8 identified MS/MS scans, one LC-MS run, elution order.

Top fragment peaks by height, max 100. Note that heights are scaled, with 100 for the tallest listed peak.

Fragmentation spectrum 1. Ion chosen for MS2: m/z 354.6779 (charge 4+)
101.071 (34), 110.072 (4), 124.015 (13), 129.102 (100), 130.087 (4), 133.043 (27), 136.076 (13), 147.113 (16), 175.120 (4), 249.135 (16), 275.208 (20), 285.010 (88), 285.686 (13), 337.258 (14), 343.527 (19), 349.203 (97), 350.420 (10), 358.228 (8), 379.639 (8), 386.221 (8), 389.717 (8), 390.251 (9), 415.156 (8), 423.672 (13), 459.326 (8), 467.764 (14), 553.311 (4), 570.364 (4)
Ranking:
1. KHC[Carbamidomethyl]DC[Carbamidomethyl]GAQAIKK 0.99
Precursor error: +1.1 ppm
Bonds covered: 6 of 11
Order not fixed by the main ion series: K1-C5, A9-I10
Peak labels: 101.071 [Imm-Q], 110.072 [Imm-H], 129.102 [y1-H2O], 130.087 [y1-NH3], 133.043 [Imm-C(cam)], 147.113 [y1], 249.135 [b2-NH3], 275.208 [y2], 285.686 [y5-NH3^2], 350.420 [precursor-NH3^4], 358.228 [y7^2], 379.639 [b6^2], 415.156 [b7^2], 459.326 [y4], 570.364 [y5-NH3]

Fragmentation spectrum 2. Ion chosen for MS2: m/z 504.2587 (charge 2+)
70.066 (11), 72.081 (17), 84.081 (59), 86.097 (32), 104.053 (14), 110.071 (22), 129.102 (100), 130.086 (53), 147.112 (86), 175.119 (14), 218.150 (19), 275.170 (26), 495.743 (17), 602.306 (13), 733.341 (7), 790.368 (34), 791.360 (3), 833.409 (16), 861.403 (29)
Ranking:
1. RVQSMMGAK 0.99
Precursor error: -2.3 ppm
Bonds covered: 4 of 8
Order not fixed by the main ion series: R1-M5
Peak labels: 72.081 [Imm-V], 84.081 [Imm-K-NH3], 104.053 [Imm-M], 129.102 [y1-H2O], 130.086 [y1-NH3], 147.112 [y1], 218.150 [y2], 275.170 [y3], 495.743 [precursor-NH3^2], 602.306 [b5], 733.341 [b6], 790.368 [b7], 833.409 [a8], 861.403 [b8]

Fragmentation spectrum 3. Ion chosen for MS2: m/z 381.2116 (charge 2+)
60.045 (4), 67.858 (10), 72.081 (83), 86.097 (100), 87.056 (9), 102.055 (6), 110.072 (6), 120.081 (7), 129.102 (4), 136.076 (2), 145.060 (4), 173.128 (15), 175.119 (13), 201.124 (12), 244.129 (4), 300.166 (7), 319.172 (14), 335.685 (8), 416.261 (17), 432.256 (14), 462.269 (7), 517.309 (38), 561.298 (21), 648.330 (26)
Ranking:
1. LSELGSR 0.99
Precursor error: +1.0 ppm
Bonds covered: 5 of 6
Order not fixed by the main ion series: G5-S6
Peak labels: 60.045 [Imm-S], 86.097 [Imm-L/I], 102.055 [Imm-E], 145.060 [GS internal], 173.128 [a2], 175.119 [y1], 201.124 [b2], 319.172 [y3], 432.256 [y4], 561.298 [y5], 648.330 [y6]

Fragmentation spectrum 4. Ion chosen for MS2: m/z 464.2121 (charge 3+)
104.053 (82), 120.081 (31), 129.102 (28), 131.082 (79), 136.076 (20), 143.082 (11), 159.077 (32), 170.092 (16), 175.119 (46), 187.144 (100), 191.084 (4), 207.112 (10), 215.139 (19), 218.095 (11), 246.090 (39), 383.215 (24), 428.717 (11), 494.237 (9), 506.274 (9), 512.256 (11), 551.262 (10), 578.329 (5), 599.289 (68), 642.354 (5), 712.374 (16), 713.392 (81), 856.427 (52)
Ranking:
1. ASMNMGSLSEAHR 0.99
Precursor error: +1.1 ppm
Bonds covered: 9 of 12
Order not fixed by the main ion series: A1-S2, G6-S7, A11-H12
Peak labels: 104.053 [Imm-M], 131.082 [a2], 159.077 [b2], 175.119 [y1], 218.095 [MN-CO internal], 246.090 [MN internal], 383.215 [y3], 428.717 [y8^2], 494.237 [y9^2], 512.256 [y4], 551.262 [y10^2], 599.289 [y5], 712.374 [y6], 856.427 [y8]

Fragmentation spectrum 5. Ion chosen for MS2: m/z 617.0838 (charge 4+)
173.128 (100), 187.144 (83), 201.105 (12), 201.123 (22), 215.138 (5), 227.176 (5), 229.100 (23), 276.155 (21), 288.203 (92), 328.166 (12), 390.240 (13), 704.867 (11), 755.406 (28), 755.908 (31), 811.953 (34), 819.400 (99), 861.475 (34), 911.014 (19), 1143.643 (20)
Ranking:
1. SLDTPMVVLGTAHPVKFPEAVEK 0.90
Precursor error: +1.0 ppm
Bonds covered: 7 of 22
Order not fixed by the main ion series: S1-L2, D3-M6, G10-H13, P14-V21, E22-K23
Peak labels: 173.128 [a2], 201.105 [PM-CO internal], 201.123 [b2], 229.100 [PM internal], 276.155 [y2], 328.166 [y6-NH3^2], 755.406 [y14^2], 755.908 [y14^2 M+1], 811.953 [y15^2], 861.475 [y16^2], 911.014 [y17^2], 1143.643 [y10]

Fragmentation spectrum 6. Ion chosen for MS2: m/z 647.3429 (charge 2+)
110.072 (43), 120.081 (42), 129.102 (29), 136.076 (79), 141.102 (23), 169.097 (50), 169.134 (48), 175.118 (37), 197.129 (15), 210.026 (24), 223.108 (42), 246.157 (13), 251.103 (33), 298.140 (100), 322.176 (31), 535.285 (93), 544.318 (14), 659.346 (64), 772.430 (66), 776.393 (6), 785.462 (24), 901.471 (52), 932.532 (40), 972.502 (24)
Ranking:
1. [Gln->pyro-Glu]-QLPAELDNALAR 0.99
Precursor error: -0.9 ppm
Bonds covered: 8 of 11
Order not fixed by the main ion series: Q1-L2, N8-L10
Peak labels: 141.102 [PA-CO internal], 169.097 [PA internal], 175.118 [y1], 197.129 [a2], 246.157 [y2], 298.140 [PAE internal], 322.176 [b3], 535.285 [y10^2], 544.318 [y5], 659.346 [y6], 772.430 [y7], 901.471 [y8], 972.502 [y9]

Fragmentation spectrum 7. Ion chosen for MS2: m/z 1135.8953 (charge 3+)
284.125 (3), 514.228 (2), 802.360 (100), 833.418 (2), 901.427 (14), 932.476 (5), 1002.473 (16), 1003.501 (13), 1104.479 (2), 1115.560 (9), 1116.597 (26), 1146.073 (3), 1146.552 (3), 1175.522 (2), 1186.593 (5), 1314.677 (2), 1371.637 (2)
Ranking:
1. GLHPADELVALPADFTVESEQALTVPGC[Carbamidomethyl]QGQR 0.90
Precursor error: -0.9 ppm
Bonds covered: 10 of 31
Order not fixed by the main ion series: G1-L8, P12-E20, P26-R32
Peak labels: 284.125 [PAD internal], 802.360 [y7], 833.418 [b8], 901.427 [y8], 932.476 [b9], 1002.473 [y9], 1003.501 [b10], 1115.560 [y10], 1116.597 [b11], 1146.073 [b22^2], 1186.593 [y11], 1314.677 [y12]

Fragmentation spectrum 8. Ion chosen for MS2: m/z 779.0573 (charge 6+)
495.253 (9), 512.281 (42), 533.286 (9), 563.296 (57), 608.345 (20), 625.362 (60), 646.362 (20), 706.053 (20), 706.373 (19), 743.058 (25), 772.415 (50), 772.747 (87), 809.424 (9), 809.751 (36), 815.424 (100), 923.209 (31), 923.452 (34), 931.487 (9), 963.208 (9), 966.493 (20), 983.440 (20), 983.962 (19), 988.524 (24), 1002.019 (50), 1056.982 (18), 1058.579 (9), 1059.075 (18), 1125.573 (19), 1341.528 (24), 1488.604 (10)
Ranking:
1. LGVNQLPVC[Carbamidomethyl]PDYHELDDFIEAQLAAHEEVLKHNDILATWR 0.90
Precursor error: -1.5 ppm
Bonds covered: 13 of 39
Order not fixed by the main ion series: L1-Q5, P7-D17, A21-Q22, A25-K31, N33-I35, A37-R40
Peak labels: 495.253 [b5-NH3], 512.281 [b5], 533.286 [y4], 563.296 [y9^2], 608.345 [b6-NH3], 625.362 [b6], 646.362 [y5], 706.053 [y18^3], 772.415 [y20^3], 772.747 [y20^3 M+1], 815.424 [y21^3], 966.493 [y16^2], 983.440 [b17^2], 988.524 [y8], 1002.019 [y17^2], 1056.982 [b18^2], 1058.579 [y18^2], 1059.075 [y18^2 M+1], 1125.573 [y9]

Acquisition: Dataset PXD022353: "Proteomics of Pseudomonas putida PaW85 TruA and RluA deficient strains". Species: Pseudomonas putida KT2440. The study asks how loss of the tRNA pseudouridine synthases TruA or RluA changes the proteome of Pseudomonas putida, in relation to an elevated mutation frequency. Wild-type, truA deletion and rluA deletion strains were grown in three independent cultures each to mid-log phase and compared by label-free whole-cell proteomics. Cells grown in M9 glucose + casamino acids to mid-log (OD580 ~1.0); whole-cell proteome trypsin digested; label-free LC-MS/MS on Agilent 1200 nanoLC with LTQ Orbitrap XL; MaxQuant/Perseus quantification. Conditions of this sample: strain: PaW85 (KT2440 isogenic); material: whole cells; genotype: truA deletion; medium: M9 glucose + casamino acids; time: mid-log phase. Protease used: trypsin. Data acquired on LTQ Orbitrap XL.